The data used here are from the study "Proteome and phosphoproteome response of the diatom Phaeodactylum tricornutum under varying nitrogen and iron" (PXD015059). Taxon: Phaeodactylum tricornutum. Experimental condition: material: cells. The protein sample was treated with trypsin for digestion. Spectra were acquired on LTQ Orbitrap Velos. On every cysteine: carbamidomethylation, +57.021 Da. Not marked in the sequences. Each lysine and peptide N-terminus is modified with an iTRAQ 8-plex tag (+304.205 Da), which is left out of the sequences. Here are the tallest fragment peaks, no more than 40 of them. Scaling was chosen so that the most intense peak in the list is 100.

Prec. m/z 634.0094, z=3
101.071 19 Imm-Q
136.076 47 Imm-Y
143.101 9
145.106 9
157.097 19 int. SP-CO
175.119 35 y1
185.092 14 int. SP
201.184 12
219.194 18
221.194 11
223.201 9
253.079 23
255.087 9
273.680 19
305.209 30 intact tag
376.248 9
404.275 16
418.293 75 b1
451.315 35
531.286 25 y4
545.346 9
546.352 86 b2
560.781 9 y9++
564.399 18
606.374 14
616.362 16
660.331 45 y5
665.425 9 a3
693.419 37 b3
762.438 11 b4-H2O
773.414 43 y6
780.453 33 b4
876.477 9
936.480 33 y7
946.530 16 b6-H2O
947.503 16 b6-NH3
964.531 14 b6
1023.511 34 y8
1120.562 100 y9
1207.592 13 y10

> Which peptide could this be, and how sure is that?
IQFSPSYLEQIDR
Confidence: very strong
Could also be: none in contention